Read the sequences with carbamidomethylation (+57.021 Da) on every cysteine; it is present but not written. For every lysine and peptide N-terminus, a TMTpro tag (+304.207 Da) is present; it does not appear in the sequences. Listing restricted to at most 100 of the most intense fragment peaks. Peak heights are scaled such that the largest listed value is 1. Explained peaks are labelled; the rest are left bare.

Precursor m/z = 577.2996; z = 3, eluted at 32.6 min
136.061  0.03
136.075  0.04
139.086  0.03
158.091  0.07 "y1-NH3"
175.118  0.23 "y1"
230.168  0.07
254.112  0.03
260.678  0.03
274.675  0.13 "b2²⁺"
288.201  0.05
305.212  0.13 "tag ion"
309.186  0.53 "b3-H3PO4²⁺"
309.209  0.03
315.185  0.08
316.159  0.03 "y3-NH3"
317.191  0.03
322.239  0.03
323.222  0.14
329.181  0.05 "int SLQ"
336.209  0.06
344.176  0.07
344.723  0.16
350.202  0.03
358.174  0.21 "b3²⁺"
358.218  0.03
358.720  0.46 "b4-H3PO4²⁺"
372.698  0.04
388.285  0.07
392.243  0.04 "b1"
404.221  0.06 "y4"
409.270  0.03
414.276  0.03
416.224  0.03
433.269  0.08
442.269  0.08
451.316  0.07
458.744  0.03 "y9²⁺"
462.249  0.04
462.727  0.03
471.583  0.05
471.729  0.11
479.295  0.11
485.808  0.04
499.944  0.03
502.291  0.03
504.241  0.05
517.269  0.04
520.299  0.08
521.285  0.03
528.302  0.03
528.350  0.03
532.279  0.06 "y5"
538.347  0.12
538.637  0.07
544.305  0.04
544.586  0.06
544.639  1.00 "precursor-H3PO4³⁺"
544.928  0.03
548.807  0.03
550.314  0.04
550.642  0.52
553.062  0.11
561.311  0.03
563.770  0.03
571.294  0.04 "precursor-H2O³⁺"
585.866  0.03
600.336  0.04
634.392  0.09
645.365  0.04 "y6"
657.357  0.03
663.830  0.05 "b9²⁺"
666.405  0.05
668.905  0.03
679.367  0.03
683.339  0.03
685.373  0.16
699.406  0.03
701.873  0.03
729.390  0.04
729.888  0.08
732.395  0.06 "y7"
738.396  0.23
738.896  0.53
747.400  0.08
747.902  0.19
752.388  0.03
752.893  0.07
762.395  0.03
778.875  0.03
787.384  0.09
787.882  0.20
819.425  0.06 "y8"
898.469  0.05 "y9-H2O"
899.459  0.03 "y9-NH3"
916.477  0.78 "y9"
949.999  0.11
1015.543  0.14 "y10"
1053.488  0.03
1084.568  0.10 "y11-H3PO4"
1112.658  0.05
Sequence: SRS[+79.9663]VPSSLQASAR
Probability: 99%
Other possibilities: nothing close
Mods: phosphorylation on S3; Calculated monoisotopic mass: 1728.8845 Da; Precursor mass error: -4.3 ppm; Intensity explained: 45%; Backbone bonds with an ion: 10 of 12; Measured neutral mass: 1728.877 Da; Order not fixed by the main ion series: A10-A12

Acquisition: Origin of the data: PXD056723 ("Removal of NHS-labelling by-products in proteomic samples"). The study's record names Homo sapiens and Bos taurus. Sample conditions: strain: Expi293; material: cell line tryptic peptides; treatment: pooled quench conditions; extract: phosphopeptide enriched (Zr IMAC); pooled channels: Tris, hydroxylamine, methylamine quench. Proteins were cut into peptides with trypsin. Data were collected with HCD fragmentation on Orbitrap Ascend.